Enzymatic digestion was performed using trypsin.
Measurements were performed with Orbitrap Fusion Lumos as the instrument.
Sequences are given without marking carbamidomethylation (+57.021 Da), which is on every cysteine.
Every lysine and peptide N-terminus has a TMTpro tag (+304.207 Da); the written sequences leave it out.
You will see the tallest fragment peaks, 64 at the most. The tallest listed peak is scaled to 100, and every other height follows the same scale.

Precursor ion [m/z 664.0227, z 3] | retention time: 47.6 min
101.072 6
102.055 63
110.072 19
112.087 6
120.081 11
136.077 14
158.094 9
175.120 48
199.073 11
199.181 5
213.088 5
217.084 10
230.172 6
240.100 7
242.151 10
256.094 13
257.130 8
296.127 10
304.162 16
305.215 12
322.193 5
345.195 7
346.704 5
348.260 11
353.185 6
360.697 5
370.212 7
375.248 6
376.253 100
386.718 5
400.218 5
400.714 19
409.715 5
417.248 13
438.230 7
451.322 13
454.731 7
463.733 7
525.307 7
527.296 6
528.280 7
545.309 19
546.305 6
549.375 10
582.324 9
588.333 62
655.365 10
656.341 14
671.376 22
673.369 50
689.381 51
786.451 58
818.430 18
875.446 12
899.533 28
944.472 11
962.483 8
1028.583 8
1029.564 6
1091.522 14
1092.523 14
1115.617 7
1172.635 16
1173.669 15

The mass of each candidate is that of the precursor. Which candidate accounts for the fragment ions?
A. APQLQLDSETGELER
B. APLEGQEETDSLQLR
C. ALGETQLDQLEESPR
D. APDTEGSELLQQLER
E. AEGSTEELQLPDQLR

Option D.

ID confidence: 0.99
Peak assignments: y1 175.12, y2 304.16, y3 417.25, y4 545.31, y5 673.37, y6 786.45, y7 899.53, y8 1028.58, y9 1115.62, y10 1172.64, b1 376.25, b3 588.33, b4 689.38, b5 818.43, b6 875.45, b7 962.48, b8 1091.52, y1-NH3 158.09, y3-NH3 400.22, y4-H2O 527.30, y4-NH3 528.28, y5-H2O 655.37, y5-NH3 656.34, b4-H2O 671.38, b7-H2O 944.47, a1 348.26, DT-H2O internal 199.07, PD internal 213.09, DT internal 217.08, LQ internal 242.15, LQQ internal 370.21, imm(Q) 101.07, imm(E) 102.06, imm(R-NH3) 112.09, tag ion 305.22, b8 isotope 1092.52